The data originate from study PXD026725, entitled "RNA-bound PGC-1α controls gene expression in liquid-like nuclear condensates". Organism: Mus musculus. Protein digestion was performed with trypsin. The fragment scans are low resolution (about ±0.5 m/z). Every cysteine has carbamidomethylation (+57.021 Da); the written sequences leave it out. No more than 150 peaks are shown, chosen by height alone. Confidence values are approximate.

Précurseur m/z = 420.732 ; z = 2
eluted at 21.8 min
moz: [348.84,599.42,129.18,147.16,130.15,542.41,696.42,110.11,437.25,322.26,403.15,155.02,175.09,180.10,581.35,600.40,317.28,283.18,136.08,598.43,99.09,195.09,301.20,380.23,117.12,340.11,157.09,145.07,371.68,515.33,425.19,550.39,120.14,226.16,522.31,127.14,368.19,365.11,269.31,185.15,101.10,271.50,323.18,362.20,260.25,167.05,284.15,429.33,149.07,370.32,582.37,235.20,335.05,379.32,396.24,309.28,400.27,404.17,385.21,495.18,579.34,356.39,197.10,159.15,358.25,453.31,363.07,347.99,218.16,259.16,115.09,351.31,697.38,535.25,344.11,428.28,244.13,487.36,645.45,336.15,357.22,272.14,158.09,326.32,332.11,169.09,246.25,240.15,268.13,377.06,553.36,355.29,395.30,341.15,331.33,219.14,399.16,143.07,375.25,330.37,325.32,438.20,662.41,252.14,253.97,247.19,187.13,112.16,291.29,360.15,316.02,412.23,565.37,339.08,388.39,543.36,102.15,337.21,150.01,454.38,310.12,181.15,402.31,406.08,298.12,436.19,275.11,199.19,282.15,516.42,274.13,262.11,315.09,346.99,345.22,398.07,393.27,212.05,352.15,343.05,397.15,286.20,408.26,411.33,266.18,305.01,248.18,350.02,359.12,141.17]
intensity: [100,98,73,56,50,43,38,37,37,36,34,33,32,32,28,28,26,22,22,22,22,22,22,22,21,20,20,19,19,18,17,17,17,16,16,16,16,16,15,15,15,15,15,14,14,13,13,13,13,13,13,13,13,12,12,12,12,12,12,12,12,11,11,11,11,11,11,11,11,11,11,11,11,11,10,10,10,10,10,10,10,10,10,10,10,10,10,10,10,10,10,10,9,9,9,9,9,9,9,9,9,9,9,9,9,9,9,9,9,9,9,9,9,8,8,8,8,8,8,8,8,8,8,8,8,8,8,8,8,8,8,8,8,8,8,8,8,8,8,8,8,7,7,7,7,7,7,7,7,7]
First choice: GSPGPQGIK
Confidence: 99%
Alternatives: none in contention
Theoretical neutral mass: 839.4501 Da
Cleavages seen: 7 of 8
Protein match: Collagen alpha-1(III) chain (Col3a1, P08121)
Position in protein: 968-976
Observed mass: 839.449 Da
Peaks accounted for: 117.12 -> a2+, 127.14 -> b2-H2O+, 129.18 -> y1-H2O+, 145.07 -> b2+, 147.16 -> y1+, 260.25 -> y2+, 317.28 -> y3+, 348.84 -> y7++, 396.24 -> b5+, 542.41 -> y5+, 543.36 -> y5+ isotope, 581.35 -> b7+, 599.42 -> y6+, 600.40 -> y6+ isotope, 696.42 -> y7+, 697.38 -> y7+ isotope